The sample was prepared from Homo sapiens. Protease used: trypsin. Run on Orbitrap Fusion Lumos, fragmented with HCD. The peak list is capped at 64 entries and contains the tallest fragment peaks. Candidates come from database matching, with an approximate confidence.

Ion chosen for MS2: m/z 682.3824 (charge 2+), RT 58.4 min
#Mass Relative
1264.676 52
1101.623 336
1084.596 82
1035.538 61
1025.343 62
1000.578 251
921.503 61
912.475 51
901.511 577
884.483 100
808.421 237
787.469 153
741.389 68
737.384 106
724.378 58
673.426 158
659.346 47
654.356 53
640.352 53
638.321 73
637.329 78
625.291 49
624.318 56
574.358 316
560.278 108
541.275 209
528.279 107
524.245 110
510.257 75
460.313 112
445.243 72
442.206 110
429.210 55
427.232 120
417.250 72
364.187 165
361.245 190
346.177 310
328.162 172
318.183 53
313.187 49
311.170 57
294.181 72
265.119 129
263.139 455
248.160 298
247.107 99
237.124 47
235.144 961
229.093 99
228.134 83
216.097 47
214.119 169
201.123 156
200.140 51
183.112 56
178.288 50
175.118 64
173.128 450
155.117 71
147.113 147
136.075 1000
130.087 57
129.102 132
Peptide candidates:
1) VYTVNNVNVITK	99%
Molecular formula: C61H102N16O19; Precursor error: -0.3 ppm; Explained intensity: 76%; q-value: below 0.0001
Explained peaks:
129.102	y1-18
130.087	y1-17
136.075	imm. Y
147.113	y1
173.128	internal TV-28
183.112	internal TV-18
201.123	internal TV
214.119	internal VN
229.093	internal NN
235.144	a2
237.124	internal YT-28
247.107	internal YT-18
248.160	y2
263.139	b2
265.119	internal YT
313.187	internal VNV
328.162	internal VNN
346.177	b3-18
361.245	y3
364.187	b3
427.232	internal VNNV
429.210	internal TVNN
442.206	internal NNVN
445.243	b4-18
460.313	y4
574.358	y5
673.426	y6
787.469	y7
884.483	y8-17
901.511	y8
1000.578	y9
1084.596	y10-17
1101.623	y10